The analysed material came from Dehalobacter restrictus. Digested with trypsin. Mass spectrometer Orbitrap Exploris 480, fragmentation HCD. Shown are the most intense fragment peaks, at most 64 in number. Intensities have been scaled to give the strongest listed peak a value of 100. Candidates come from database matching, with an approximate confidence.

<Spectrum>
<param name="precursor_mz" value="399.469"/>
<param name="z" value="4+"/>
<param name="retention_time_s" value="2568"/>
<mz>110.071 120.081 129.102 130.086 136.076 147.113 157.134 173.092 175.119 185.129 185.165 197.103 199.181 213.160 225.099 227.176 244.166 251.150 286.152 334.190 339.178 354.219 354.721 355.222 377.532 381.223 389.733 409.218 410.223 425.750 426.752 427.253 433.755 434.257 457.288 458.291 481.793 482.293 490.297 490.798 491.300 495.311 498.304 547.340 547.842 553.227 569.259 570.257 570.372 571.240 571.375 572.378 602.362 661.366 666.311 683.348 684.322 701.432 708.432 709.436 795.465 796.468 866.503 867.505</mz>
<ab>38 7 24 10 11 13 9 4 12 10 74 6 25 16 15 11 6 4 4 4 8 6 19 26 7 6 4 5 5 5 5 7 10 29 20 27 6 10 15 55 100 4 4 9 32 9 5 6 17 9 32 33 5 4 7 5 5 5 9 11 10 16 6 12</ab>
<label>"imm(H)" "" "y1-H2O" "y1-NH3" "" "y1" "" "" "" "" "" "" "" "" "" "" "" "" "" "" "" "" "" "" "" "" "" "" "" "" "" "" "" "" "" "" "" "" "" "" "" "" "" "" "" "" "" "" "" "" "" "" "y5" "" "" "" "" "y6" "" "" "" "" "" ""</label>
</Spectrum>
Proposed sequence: KAEDEAHIVEGLRK - possible, 60%
Observed mass: 1593.847 Da